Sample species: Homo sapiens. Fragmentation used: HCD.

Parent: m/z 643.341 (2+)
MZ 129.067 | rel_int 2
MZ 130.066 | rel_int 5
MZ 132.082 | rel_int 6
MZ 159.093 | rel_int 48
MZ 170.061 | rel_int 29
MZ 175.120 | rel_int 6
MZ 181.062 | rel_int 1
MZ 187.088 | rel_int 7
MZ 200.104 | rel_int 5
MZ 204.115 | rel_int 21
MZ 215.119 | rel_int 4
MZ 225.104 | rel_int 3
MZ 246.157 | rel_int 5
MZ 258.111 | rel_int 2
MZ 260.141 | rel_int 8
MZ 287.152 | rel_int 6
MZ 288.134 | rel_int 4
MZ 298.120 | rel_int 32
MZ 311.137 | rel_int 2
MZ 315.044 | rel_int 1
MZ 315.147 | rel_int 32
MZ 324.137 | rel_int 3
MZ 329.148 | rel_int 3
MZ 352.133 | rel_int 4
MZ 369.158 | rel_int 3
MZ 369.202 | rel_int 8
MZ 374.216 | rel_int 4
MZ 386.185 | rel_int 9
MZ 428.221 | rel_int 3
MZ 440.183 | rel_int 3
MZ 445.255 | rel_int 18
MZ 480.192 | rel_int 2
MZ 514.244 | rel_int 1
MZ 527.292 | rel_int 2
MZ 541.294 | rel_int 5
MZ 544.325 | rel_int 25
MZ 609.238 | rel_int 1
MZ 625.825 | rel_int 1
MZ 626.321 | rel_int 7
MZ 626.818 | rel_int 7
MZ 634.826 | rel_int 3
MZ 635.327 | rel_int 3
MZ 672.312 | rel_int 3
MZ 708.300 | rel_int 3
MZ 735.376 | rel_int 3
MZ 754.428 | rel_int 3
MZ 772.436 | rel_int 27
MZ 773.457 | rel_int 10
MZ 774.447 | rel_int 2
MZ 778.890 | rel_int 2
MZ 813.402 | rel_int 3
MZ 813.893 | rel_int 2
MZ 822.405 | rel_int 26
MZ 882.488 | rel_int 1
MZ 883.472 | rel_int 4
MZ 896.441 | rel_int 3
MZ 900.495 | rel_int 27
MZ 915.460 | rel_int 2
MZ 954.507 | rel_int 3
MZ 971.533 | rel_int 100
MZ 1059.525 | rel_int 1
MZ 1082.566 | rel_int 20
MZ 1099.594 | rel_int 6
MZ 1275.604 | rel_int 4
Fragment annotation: 175.120 y1, 246.157 y2, 374.216 y3, 445.255 y4, 544.325 y5, 772.436 y7, 900.495 y8, 971.533 y9, 1099.594 y10, 315.147 b2, 386.185 b3, 514.244 b4, 527.292 y5-NH3, 754.428 y7-H2O, 882.488 y8-H2O, 883.472 y8-NH3, 954.507 y9-NH3, 1082.566 y10-NH3, 541.294 y10-H2O++, 298.120 b2-NH3, 369.158 b3-NH3, 287.152 a2, 634.826 parent-NH3++, 200.104 internal QA, 258.111 internal QE, 311.137 internal AQE-H2O, 329.148 internal AQE, 159.093 imm(W), 635.327 parent-NH3++ isotope
Leading candidate: WQAQEVVAQAR (99%)
Modified residues: none
Chemical formula: C56H88N18O17
Calculated monoisotopic mass: 1284.6575 Da
Matched intensity: 67%
Cleavages seen: 9 of 10
Protein's organism: Homo sapiens
Order not shown by the fragments: E5-V6